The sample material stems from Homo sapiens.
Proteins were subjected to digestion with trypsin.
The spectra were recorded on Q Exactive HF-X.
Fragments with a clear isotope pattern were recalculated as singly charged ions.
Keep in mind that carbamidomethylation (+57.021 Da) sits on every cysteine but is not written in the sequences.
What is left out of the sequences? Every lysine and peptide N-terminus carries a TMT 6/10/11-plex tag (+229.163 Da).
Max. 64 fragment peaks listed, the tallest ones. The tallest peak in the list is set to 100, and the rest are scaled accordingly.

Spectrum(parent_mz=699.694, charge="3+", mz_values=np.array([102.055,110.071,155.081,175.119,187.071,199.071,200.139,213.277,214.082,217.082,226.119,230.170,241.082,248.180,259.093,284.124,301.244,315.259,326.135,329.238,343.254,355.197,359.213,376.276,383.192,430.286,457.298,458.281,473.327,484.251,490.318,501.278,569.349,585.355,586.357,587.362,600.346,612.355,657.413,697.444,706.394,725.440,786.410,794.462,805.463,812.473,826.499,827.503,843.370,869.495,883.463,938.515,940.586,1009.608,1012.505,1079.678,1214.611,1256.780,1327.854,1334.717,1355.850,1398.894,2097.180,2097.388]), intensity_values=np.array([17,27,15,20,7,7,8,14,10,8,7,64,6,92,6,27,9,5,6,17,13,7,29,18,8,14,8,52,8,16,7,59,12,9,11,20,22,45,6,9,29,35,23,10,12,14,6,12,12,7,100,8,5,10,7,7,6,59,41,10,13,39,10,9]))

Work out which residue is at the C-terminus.
The residue is arginine (R).

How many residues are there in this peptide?
Residues: 18.

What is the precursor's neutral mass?
2096.060 Da, where the mass equals 3 times (m/z − 1.00728).

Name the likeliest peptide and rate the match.
EVPGLSGSEEPGEVPQTR
Certainty: high, 99%
Competing matches: -

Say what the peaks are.
102.055 imm(E), 175.119 y1, 230.170 intact tag, 284.124 int(EPG), 355.197 int(PGLS), 359.213 b1, 383.192 int(PGEV), 430.286 a2, 458.281 b2, 484.251 y4-NH3, 501.278 y4, 600.346 y5, 612.355 b4, 697.444 a5, 725.440 b5, 786.410 y7, 794.462 b6-H2O, 812.473 b6, 869.495 b7, 883.463 y8, 938.515 b8-H2O, 1012.505 y9, 1214.611 b10

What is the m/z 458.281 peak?
The peak at m/z 458.281 is assigned to b2, which represents the first 2 residues (EV), charge 1+.

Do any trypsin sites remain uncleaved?
None present.

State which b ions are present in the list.
b1, b2, b4, b5, b6, b7 and b10.